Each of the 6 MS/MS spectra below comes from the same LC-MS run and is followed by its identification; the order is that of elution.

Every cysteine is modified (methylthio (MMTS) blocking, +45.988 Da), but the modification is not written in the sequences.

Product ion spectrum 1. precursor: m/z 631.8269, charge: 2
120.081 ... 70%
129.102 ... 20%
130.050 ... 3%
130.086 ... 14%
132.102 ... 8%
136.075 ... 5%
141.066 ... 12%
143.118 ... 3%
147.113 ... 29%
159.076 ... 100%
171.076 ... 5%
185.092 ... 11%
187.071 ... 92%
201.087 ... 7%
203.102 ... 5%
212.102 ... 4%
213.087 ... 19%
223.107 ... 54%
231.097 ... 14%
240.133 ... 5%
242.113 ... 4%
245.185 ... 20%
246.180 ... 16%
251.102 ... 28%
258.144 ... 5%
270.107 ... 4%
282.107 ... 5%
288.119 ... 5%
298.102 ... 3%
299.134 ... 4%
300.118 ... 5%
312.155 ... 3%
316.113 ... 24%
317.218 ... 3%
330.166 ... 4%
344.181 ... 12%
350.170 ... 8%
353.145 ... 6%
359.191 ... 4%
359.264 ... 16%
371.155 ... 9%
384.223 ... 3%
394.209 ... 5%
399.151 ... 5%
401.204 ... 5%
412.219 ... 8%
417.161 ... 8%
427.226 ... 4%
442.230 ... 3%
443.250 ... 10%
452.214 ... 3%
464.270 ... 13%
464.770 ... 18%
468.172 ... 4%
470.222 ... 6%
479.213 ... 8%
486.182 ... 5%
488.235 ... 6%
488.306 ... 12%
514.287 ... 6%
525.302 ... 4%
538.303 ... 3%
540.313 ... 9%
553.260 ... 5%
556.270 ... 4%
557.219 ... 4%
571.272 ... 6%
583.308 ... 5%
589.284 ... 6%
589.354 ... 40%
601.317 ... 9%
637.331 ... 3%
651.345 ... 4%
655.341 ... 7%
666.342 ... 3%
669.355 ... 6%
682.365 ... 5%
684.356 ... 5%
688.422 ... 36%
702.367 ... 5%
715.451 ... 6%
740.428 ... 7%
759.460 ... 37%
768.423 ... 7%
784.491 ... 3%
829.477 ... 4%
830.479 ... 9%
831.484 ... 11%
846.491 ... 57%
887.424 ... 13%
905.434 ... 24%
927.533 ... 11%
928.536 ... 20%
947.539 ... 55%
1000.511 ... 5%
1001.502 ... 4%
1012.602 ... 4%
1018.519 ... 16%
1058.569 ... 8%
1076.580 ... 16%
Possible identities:
1. DAETSAVTELVK (prob. 0.99)
Fragment ions: 129.102 [y1-H2O+] | 130.086 [y1-NH3+] | 147.113 [y1+] | 159.076 [a2+] | 187.071 [b2+] | 201.087 [int AE] | 203.102 [int ET-CO] | 213.087 [int ET-H2O] | 231.097 [int ET] | 240.133 [int SAV-H2O] | 246.180 [y2+] | 258.144 [int SAV] | 288.119 [a3+] | 298.102 [b3-H2O+] | 312.155 [int VTE-H2O] | 316.113 [b3+] | 330.166 [int VTE] | 344.181 [int TEL] | 359.191 [int TSAV] | 359.264 [y3+] | 399.151 [b4-H2O+] | 401.204 [int AVTE] | 417.161 [b4+] | 443.250 [int VTEL] | 486.182 [b5-H2O+] | 488.306 [y4+] | 557.219 [b6-H2O+] | 589.354 [y5+] | 688.422 [y6+] | 759.460 [y7+] | 846.491 [y8+] | 947.539 [y9+] | 1058.569 [y10-H2O+] | 1076.580 [y10+]

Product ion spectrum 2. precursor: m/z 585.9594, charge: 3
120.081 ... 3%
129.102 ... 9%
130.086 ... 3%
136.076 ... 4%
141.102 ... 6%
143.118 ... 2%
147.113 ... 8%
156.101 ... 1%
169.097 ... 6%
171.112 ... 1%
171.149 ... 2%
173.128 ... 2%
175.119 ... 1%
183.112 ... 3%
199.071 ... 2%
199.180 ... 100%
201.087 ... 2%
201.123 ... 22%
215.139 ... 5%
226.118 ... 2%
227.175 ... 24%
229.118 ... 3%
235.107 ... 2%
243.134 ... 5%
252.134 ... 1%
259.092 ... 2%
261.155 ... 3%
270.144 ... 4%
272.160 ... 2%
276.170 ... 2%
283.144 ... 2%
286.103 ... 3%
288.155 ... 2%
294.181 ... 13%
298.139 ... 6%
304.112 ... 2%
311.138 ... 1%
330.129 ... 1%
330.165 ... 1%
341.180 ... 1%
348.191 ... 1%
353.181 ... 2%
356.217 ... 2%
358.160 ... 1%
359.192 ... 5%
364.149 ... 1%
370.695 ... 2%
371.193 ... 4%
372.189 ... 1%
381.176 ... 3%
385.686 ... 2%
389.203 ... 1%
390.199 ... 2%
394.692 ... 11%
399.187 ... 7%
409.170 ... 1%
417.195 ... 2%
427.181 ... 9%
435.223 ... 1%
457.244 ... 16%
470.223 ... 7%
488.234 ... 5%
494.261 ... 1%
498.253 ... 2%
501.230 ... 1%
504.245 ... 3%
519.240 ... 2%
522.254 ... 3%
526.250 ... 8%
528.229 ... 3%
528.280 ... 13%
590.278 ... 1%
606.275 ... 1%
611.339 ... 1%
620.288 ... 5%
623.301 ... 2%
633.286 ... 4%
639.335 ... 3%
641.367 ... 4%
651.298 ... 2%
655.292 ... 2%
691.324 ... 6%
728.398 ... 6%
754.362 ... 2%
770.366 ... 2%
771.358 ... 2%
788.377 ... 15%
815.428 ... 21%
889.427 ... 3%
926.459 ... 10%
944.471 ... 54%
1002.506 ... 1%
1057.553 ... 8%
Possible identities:
1. DLPAEEVLTPATEENK (prob. 0.99)
Fragment ions: 129.102 [y1-H2O+] | 130.086 [y1-NH3+] | 147.113 [y1+] | 201.123 [a2+] | 229.118 [b2+] | 261.155 [y2+] | 372.189 [y3-H2O+] | 385.686 [y7-H2O++] | 390.199 [y3+] | 394.692 [y7++] | 498.253 [a5+] | 501.230 [y4-H2O+] | 519.240 [y4+] | 526.250 [b5+] | 620.288 [y5+] | 655.292 [b6+] | 691.324 [y6+] | 754.362 [b7+] | 770.366 [y7-H2O+] | 788.377 [y7+] | 889.427 [y8+] | 1002.506 [y9+]
Likely also present: LIESSIAYFK (2+), giving 227.175 [b2+] | 294.181 [y2+] | 356.217 [b3+] | 457.244 [y3+] | 528.280 [y4+] | 641.367 [y5+] | 728.398 [y6+] | 815.428 [y7+] | 944.471 [y8+] | 1057.553 [y9+]

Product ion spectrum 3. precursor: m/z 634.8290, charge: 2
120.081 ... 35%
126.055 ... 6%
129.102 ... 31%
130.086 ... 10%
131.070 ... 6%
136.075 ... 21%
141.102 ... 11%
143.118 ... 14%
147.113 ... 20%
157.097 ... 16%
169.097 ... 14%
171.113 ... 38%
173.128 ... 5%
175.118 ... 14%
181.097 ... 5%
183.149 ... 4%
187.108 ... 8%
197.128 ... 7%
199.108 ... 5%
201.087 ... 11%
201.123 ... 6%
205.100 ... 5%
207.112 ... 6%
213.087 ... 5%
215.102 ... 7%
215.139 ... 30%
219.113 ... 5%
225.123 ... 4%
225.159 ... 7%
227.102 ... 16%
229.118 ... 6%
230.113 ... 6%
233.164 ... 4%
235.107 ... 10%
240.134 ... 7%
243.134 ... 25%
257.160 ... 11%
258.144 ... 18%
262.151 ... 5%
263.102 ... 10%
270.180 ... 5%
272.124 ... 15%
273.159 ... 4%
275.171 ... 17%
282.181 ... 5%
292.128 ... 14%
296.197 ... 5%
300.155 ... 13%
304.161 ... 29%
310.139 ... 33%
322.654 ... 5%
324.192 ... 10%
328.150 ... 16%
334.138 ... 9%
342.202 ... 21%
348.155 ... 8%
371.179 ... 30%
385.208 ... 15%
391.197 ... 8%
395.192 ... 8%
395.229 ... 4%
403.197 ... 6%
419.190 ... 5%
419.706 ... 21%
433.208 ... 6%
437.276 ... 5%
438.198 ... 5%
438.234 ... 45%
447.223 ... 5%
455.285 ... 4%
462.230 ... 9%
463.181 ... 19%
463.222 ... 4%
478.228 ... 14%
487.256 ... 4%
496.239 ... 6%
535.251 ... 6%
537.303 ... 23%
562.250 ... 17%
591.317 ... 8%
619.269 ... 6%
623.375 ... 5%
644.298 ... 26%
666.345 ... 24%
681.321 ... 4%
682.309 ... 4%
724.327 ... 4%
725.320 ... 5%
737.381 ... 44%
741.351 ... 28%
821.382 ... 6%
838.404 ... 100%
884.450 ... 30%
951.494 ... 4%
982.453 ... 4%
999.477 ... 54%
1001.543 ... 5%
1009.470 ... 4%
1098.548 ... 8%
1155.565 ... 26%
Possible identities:
1. LGVDFAEVYQK (prob. 0.99)
Fragment ions: 120.081 [immonium F] | 129.102 [y1-H2O+] | 130.086 [y1-NH3+] | 136.075 [immonium Y] | 143.118 [a2+] | 147.113 [y1+] | 171.113 [b2+] | 257.160 [y2-H2O+] | 258.144 [y2-NH3+] | 270.180 [b3+] | 272.124 [int GVD] | 275.171 [y2+] | 300.155 [int AEV] | 334.138 [int DFA] | 348.155 [int FAE] | 385.208 [b4+] | 391.197 [int VYQ] | 433.208 [int VDFA] | 438.234 [y3+] | 447.223 [int FAEV] | 463.181 [int DFAE] | 537.303 [y4+] | 666.345 [y5+] | 737.381 [y6+] | 884.450 [y7+] | 982.453 [y8-NH3+] | 999.477 [y8+] | 1098.548 [y9+] | 1155.565 [y10+]
Likely also present: EIVLPAPETIPPPQDER (3+), giving 175.118 [y1+] | 243.134 [b2+] | 304.161 [y2+] | 342.202 [b3+] | 419.190 [y3+] | 455.285 [b4+] | 623.375 [b6+] | 644.298 [y5+] | 741.351 [y6+] | 838.404 [y7+] | 951.494 [y8+]

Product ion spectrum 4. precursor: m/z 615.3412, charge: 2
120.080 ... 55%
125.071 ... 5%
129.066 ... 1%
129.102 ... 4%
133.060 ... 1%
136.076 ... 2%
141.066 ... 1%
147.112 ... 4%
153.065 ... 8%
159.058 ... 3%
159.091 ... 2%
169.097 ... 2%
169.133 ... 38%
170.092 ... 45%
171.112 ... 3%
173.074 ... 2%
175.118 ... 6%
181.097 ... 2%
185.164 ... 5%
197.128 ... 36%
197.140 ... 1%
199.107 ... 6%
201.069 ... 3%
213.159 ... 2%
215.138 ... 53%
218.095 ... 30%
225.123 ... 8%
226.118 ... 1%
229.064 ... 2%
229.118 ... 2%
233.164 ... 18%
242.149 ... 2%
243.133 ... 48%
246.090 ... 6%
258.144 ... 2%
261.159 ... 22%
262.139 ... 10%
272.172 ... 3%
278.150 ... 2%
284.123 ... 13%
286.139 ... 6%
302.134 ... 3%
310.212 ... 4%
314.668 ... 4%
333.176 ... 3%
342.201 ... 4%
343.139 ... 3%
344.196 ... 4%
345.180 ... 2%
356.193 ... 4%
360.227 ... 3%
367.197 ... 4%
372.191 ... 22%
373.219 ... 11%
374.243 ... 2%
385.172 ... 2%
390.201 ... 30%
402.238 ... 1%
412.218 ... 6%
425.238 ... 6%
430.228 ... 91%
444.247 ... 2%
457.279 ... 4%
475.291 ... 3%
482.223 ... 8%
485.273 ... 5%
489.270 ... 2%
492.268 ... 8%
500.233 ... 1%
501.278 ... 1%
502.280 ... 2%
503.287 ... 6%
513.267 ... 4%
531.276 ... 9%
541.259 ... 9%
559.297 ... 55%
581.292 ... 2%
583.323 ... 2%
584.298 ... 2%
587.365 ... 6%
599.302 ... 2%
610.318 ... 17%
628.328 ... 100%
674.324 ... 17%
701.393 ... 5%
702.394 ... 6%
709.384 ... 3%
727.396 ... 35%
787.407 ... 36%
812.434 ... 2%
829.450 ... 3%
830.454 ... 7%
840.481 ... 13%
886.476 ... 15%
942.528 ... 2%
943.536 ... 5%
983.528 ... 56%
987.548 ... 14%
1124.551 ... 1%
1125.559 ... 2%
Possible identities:
1. ELFLVPTPADK (prob. 0.99)
Fragment ions: 120.080 [immonium F] | 129.102 [y1-H2O+] | 147.112 [y1+] | 169.097 [int PA] | 169.133 [int VP-CO] | 171.112 [int PT-CO] | 181.097 [int PT-H2O] | 185.164 [int LV-CO] | 197.128 [int VP] | 199.107 [int PT] | 213.159 [int LV] | 215.138 [a2+] | 225.123 [b2-H2O+] | 233.164 [int LF-CO] | 243.133 [b2+] | 261.159 [int LF] | 262.139 [y2+] | 284.123 [int PAD] | 310.212 [int LVP] | 314.668 [y6++] | 333.176 [y3+] | 360.227 [int FLV] | 367.197 [int PTPA] | 372.191 [b3-H2O+] | 374.243 [int LFL] | 385.172 [int TPAD] | 390.201 [b3+] | 412.218 [y4-H2O+] | 430.228 [y4+] | 457.279 [int FLVP] | 475.291 [a4+] | 482.223 [int PTPAD] | 485.273 [b4-H2O+] | 503.287 [b4+] | 513.267 [y5-H2O+] | 531.276 [y5+] | 610.318 [y6-H2O+] | 628.328 [y6+] | 709.384 [y7-H2O+] | 727.396 [y7+] | 840.481 [y8+] | 987.548 [y9+]
Likely also present: NMPVIDWPTR (2+), giving 175.118 [y1+] | 246.090 [b2+] | 343.139 [b3+] | 373.219 [y3+] | 559.297 [y4+] | 674.324 [y5+] | 787.407 [y6+] | 886.476 [y7+] | 983.528 [y8+]

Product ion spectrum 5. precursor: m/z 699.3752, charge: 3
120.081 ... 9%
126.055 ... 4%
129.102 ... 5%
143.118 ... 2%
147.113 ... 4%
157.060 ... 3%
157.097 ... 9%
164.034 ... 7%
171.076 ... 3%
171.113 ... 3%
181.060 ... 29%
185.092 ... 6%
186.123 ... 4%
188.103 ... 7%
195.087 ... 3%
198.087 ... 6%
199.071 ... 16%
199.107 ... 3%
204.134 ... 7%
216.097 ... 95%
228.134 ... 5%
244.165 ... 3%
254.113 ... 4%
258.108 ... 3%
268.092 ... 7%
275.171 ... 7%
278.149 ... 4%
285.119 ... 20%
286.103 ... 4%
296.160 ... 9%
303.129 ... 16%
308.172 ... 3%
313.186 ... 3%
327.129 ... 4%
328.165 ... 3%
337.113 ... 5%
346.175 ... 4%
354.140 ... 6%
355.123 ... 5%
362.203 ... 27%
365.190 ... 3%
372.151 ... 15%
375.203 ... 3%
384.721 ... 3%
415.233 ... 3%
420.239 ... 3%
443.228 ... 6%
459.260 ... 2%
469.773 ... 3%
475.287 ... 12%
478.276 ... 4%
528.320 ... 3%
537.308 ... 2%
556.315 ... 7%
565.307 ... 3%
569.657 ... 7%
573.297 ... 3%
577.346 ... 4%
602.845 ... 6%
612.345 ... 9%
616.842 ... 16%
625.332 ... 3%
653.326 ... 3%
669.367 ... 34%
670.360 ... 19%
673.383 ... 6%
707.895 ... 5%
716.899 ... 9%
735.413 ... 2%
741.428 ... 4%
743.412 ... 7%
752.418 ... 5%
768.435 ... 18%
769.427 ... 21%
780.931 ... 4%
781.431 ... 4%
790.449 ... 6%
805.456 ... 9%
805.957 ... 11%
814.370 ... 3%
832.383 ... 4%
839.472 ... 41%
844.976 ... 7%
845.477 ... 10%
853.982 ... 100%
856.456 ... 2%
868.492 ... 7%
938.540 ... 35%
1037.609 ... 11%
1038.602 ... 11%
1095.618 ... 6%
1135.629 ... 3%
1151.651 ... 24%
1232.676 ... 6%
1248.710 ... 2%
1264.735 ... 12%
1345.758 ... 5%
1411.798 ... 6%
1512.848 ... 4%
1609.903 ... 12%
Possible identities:
1. SQSSPPTFLNVVAVGHISAGK (prob. 0.99)
Fragment ions: 120.081 [immonium F] | 129.102 [y1-H2O+] | 143.118 [int VA-CO] | 147.113 [y1+] | 157.097 [int VG] | 171.113 [int VA] | 185.092 [int SP] | 186.123 [y2-H2O+] | 188.103 [a2+] | 195.087 [int GH] | 198.087 [b2-H2O+] | 199.071 [b2-NH3+] | 199.107 [int PT] | 204.134 [y2+] | 216.097 [b2+] | 228.134 [int LN] | 275.171 [y3+] | 278.149 [int PPT-H2O] | 285.119 [b3-H2O+] | 286.103 [b3-NH3+] | 296.160 [int PPT] | 303.129 [b3+] | 308.172 [int GHI] | 313.186 [int NVV] | 328.165 [int PTF-H2O] | 346.175 [int PTF] | 362.203 [y4+] | 365.190 [int AVGH] | 372.151 [b4-H2O+] | 375.203 [int FLN] | 384.721 [y8++] | 420.239 [y9++] | 443.228 [int PPTF] | 459.260 [int PTFL] | 469.773 [y10++] | 475.287 [y5+] | 556.315 [int PPTFL] | 612.345 [y6+] | 669.367 [y7+] | 670.360 [y20+++] | 768.435 [y8+] | 805.456 [y16++] | 805.957 [y16++ M+1] | 814.370 [b8-H2O+] | 832.383 [b8+] | 839.472 [y9+] | 844.976 [y17-H2O++] | 845.477 [y17-H2O++ M+1] | 853.982 [y17++] | 938.540 [y10+] | 1037.609 [y11+] | 1151.651 [y12+] | 1264.735 [y13+] | 1411.798 [y14+] | 1512.848 [y15+] | 1609.903 [y16+]

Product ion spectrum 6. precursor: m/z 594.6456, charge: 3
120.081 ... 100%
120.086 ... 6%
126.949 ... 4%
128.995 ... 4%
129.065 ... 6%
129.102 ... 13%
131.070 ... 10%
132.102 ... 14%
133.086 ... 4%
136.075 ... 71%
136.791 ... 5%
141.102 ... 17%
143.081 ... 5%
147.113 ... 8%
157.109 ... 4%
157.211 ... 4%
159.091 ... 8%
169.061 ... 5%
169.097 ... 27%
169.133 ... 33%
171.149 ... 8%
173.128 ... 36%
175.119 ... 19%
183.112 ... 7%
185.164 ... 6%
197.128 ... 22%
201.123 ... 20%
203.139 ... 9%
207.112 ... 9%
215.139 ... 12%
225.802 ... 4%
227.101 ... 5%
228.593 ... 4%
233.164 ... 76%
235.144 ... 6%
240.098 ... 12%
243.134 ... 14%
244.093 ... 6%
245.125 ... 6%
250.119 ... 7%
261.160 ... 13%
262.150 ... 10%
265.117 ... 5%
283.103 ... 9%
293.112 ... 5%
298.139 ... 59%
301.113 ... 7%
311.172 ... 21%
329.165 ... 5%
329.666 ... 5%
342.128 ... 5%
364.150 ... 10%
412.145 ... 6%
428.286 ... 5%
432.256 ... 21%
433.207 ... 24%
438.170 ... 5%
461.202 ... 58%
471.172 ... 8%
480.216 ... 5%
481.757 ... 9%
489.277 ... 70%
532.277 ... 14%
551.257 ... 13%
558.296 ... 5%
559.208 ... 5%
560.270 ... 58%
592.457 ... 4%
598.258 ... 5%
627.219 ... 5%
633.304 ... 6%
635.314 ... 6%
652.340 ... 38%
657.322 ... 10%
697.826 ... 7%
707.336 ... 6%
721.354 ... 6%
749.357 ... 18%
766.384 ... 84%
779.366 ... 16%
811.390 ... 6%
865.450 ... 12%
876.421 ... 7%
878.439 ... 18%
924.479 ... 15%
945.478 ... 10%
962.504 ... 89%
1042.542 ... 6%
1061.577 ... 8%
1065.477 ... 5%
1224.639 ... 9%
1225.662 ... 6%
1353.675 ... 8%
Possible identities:
1. FIPAEYVPVNYGGLSR (prob. 0.99)
Fragment ions: 120.081 [immonium F] | 136.075 [immonium Y] | 141.102 [int PA-CO] | 157.109 [y1-H2O+] | 169.097 [int PA] | 169.133 [int VP-CO] | 173.128 [int LS-CO] | 175.119 [y1+] | 183.112 [int LS-H2O] | 197.128 [int VP] | 201.123 [int LS] | 233.164 [a2+] | 245.125 [y2-NH3+] | 261.160 [b2+] | 262.150 [y2+] | 265.117 [int EY-CO] | 293.112 [int EY] | 298.139 [int PAE] | 311.172 [int PVN] | 364.150 [int AEY] | 432.256 [y4+] | 461.202 [int PAEY] | 481.757 [y9++] | 489.277 [y5+] | 558.296 [b5+] | 560.270 [int PAEYV] | 635.314 [y6-NH3+] | 652.340 [y6+] | 657.322 [int PAEYVP] | 721.354 [b6+] | 749.357 [y7-NH3+] | 766.384 [y7+] | 865.450 [y8+] | 945.478 [y9-NH3+] | 962.504 [y9+] | 1061.577 [y10+] | 1224.639 [y11+] | 1353.675 [y12+]

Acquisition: This one is from Marchantia polymorpha. The peptides result from digestion with trypsin. Instrument: Orbitrap Exploris 480 (fragmentation by HCD).